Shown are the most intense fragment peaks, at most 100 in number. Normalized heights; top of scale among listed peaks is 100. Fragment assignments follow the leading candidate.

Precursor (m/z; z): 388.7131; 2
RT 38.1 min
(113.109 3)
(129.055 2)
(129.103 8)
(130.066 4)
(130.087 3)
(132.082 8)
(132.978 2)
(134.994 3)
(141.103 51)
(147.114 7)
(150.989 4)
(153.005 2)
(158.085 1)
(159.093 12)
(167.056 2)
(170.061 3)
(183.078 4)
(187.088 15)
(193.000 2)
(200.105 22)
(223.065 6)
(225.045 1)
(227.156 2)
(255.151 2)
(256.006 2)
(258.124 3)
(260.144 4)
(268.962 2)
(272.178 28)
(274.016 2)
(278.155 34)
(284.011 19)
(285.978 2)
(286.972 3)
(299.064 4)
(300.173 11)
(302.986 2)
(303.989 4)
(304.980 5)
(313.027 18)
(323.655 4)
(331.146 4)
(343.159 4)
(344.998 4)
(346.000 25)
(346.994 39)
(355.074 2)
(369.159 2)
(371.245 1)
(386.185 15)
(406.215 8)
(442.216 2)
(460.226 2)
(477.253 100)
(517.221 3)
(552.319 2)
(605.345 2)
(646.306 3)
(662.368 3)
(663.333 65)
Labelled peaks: 147.114 y(1) +K | 278.155 y(2) +M | 406.215 y(3) +Q | 477.253 y(4) +A | 663.333 y(5) +W | 300.173 b(2) +LW | 129.103 y(1)-H2O | 130.087 y(1)-NH3 | 260.144 y(2)-H2O | 460.226 y(4)-NH3 | 646.306 y(5)-NH3 | 323.655 y(5)-NH3 2+ | 272.178 a(2) | 200.105 AQ internal | 258.124 WA internal | 331.146 AQM internal | 386.185 WAQ internal | 159.093 W immonium
Peptide matches:
1) LWAQMK - 99%
Modified residues: none
Elemental formula: C36H57N9O8S
Theoretical neutral mass: 775.4051 Da
Cleavages seen: 5 of 5
Protein match: Ran-binding protein 3-like (RANBP3L, Q86VV4)
Taxon: Homo sapiens
Stretches of unproven order: none

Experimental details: Organism: Homo sapiens. For digestion, trypsin was used. The spectra were recorded with HCD fragmentation.